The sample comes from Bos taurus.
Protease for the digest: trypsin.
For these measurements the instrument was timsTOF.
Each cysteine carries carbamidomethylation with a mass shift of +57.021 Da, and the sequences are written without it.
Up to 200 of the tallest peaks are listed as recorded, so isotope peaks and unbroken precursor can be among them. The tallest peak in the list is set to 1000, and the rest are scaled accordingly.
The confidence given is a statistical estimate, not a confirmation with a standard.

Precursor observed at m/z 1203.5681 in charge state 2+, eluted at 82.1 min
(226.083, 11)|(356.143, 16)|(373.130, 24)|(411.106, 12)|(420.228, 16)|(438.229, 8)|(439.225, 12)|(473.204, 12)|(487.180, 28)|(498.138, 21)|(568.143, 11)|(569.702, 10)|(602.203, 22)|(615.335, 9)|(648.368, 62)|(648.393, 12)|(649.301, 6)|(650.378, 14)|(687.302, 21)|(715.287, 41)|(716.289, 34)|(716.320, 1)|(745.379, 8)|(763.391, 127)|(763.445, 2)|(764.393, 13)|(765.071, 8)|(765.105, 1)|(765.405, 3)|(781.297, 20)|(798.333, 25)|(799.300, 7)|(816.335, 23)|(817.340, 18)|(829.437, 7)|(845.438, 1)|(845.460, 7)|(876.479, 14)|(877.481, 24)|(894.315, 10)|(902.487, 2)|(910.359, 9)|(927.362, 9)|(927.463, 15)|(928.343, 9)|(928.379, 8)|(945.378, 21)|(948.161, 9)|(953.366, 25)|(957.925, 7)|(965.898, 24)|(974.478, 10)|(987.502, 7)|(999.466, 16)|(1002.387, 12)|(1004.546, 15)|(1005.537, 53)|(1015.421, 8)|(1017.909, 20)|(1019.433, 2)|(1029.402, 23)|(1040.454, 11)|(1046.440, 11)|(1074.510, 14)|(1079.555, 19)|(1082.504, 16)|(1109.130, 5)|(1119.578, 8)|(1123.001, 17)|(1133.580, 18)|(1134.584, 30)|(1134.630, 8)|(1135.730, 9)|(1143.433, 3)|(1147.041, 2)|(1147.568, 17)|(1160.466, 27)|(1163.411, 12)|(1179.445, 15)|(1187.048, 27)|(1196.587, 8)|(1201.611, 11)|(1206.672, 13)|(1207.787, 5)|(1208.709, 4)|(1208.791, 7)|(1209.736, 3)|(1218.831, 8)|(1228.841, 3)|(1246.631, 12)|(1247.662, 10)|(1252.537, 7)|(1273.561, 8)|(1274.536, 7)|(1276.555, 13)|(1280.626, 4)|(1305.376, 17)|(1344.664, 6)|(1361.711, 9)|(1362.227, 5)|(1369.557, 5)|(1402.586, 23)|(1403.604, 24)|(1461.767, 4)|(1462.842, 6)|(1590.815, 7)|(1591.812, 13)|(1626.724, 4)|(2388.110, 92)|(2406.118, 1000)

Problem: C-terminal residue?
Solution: Lysine, symbol K.

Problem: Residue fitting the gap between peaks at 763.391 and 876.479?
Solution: The interval measures 113.088 and matches leucine or isoleucine (L/I), residue mass 113.084.

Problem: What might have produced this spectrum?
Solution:
* NQEDDLTETNLEQIDPIFGSK | secure

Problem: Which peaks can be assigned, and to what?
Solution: 226.083 (b2-17); 438.229 (y4); 487.180 (b4); 602.203 (b5); 648.368 (y6); 715.287 (b6); 716.289 (b6+i); 745.379 (y7-18); 763.391 (y7); 764.393 (y7+i); 799.300 (b7-17); 816.335 (b7); 817.340 (b7+i); 876.479 (y8); 927.362 (b8-18); 928.343 (b8-17); 945.378 (b8); 987.502 (y9-17); 1004.546 (y9); 1029.402 (b9-17); 1133.580 (y10); 1143.433 (b10-17); 1160.466 (b10); 1273.561 (b11); 1402.586 (b12); 1461.767 (y13); 2406.118 (p)